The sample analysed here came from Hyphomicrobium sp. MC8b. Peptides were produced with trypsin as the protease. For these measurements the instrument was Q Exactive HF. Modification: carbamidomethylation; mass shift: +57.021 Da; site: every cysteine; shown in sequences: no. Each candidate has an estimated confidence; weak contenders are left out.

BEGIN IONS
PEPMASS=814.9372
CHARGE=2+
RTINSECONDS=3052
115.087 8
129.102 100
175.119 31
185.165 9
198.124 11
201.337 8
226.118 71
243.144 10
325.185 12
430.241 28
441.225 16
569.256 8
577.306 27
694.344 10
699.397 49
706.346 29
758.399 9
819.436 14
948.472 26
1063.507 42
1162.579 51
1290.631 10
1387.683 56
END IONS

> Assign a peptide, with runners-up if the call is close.
IKPQVDEIEFPTGR (near certain, 99%)

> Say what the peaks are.
226.118 PQ internal, 1387.683 y12, 1162.579 y10, 1063.507 y9, 175.119 y1, 706.346 y6, 430.241 y4, 577.306 y5, 948.472 y8, 819.436 y7, 325.185 PQV internal, 198.124 PQ-CO internal, 1290.631 y11, 694.344 y12++, 758.399 y13++, 569.256 PQVDE internal